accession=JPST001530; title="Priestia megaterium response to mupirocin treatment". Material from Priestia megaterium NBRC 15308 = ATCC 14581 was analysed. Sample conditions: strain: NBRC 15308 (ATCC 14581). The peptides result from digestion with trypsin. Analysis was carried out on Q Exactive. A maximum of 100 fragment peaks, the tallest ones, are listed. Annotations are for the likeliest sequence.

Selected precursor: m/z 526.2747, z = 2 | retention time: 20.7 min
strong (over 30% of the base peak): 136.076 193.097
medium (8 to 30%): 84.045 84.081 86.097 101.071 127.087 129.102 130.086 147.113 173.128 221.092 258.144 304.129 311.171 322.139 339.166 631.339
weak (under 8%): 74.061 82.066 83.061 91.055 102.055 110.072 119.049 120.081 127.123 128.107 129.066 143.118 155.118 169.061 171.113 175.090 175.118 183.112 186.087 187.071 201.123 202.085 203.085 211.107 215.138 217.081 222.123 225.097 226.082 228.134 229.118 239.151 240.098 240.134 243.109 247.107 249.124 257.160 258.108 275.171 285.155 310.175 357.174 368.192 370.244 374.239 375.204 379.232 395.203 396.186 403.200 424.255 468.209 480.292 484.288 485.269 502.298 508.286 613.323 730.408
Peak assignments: 74.061: immonium T; 84.045: immonium E-H2O; 84.081: immonium K-NH3; 101.071: immonium Q; 102.055: immonium E; 129.102: y1-H2O+; 130.086: y1-NH3+; 136.076: immonium Y; 147.113: y1+; 173.128: TV-CO internal; 183.112: TV-H2O internal; 193.097: a2+; 201.123: TV internal; 211.107: VE-H2O internal; 221.092: b2+; 228.134: QV internal; 229.118: VE internal; 240.098: EQ-H2O internal; 257.160: y2-H2O+; 258.108: EQ internal; 258.144: y2-NH3+; 275.171: y2+; 304.129: b3-H2O+; 322.139: b3+; 339.166: VEQ-H2O internal; 357.174: VEQ internal; 374.239: y3+; 403.200: b4-H2O+; 484.288: y4-H2O+; 485.269: y4-NH3+; 502.298: y4+; 631.339: y5+; 730.408: y6+
Candidates: {"GYTVEQVQK": "high, 99%"}
Modified residues: none
Theoretical neutral mass: 1050.5346 Da
Mass error: +0.3 ppm
Intensity explained: 75%
Backbone bonds with an ion: 7 of 8
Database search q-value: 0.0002
Protein match: Vitamin B12-dependent ribonucleotide reductase (BG04_1397, A0A0B6AQI5)
Observed mass: 1050.535 Da